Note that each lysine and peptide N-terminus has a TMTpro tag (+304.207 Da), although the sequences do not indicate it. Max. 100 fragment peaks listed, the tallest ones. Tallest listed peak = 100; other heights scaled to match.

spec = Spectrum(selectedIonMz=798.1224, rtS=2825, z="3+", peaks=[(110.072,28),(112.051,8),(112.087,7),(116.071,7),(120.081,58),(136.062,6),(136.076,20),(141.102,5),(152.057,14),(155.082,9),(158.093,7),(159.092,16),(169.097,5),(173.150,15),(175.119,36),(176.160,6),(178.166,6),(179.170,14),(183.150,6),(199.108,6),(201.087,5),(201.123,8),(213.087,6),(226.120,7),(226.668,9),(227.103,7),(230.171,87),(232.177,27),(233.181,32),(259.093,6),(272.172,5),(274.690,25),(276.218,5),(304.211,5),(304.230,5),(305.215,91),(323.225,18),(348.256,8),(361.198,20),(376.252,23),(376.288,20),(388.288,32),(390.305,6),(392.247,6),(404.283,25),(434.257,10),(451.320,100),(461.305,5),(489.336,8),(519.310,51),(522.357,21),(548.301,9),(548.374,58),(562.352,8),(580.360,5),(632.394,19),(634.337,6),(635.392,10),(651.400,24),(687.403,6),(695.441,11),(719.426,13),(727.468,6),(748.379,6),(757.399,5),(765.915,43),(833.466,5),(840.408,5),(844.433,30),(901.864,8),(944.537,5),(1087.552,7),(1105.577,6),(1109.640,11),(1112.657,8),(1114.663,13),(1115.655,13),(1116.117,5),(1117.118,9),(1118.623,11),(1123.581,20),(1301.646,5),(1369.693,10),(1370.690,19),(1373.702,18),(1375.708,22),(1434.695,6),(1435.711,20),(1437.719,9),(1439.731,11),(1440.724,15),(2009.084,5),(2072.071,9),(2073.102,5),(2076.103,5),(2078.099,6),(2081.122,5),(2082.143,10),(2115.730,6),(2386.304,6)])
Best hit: VDLSTSTDWKEAK
Probability: 0.99
Monoisotopic mass: 2391.3467 Da; Explained intensity: 27%; Cleavages seen: 8 of 12; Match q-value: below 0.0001; Protein: ADP-ribose glycohydrolase MACROD1 (MACROD1, Q9BQ69); Position in protein: 87-99; Species: Homo sapiens; Precursor neutral mass: 2391.345 Da; Residues whose order the peaks leave open: T5-D8, W9-K10
What each peak is:
immonium W 159.092
whole tag 305.215
a1 376.288
b1 404.283
y1 451.320
b2 519.310
y2 522.357
b3 632.394
y5²⁺ 635.392
y3 651.400
b4 719.426
b8-H2O 1105.577
b8 1123.581

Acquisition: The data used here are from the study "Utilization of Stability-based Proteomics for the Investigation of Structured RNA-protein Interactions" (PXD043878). Source species: Homo sapiens. Protease used: trypsin. The spectra come from Orbitrap Exploris 480, and fragmentation was by HCD.